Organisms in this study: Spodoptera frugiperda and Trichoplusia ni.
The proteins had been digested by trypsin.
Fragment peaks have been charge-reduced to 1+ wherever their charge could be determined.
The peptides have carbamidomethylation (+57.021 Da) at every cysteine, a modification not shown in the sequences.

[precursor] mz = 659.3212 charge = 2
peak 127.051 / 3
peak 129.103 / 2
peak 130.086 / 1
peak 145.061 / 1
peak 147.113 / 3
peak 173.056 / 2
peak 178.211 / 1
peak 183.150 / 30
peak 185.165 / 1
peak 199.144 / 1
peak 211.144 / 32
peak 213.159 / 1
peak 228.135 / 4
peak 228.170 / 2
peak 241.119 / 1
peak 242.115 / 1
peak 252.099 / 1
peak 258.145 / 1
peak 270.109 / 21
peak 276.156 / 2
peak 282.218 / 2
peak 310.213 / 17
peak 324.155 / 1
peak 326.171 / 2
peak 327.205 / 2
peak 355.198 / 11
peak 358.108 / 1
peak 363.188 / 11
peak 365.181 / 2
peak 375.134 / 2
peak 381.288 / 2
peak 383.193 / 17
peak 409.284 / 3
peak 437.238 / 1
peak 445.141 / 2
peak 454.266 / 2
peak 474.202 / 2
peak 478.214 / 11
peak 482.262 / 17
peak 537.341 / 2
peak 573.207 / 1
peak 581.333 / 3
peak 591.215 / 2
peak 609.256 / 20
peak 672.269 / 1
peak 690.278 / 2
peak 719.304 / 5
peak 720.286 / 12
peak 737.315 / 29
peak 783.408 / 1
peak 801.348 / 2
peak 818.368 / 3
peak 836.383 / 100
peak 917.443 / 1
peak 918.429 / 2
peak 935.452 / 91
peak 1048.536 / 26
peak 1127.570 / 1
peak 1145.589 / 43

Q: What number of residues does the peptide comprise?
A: 12 residues in total.

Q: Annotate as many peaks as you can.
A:
y1 +K: 147.113
y2 +E: 276.156
y3 +S: 363.188
y4 +D: 478.214
y5 +M: 609.256
y6 +Q: 737.315
y7 +V: 836.383
y8 +V: 935.452
y9 +L: 1048.536
y10 +P: 1145.589
b2 +GD: 173.056
b3 +P: 270.109
b4 +L: 383.193
b5 +V: 482.262
b6 +V: 581.333
y1-H2O: 129.103
y1-NH3: 130.086
y2-H2O: 258.145
y6-H2O: 719.304
y6-NH3: 720.286
y7-H2O: 818.368
y8-H2O: 917.443
y8-NH3: 918.429
y10-H2O: 1127.570
b3-H2O: 252.099
b4-H2O: 365.181
a2: 145.061
a3: 242.115
a4: 355.198
a5: 454.266
int. PL-CO: 183.150
int. LV-CO: 185.165
int. VV: 199.144
int. PL: 211.144
int. LV: 213.159
int. VQ: 228.135
int. PLV: 310.213
int. DPL: 326.171
int. VVQ: 327.205
int. QMD: 375.134
int. PLVV: 409.284
int. VQMD: 474.202
int. PLVVQ: 537.341

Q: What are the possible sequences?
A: GDPLVVQMDSEK (prob. 99%)

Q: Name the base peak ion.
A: At m/z 836.383 the ion is y7, which denotes the last 7 residues (VQMDSEK), charge 1+.

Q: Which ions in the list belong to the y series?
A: y1, y2, y3, y4, y5, y6, y7, y8, y9 and y10.

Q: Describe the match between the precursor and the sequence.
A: -0.3 ppm, based on a calculated m/z of 659.3214.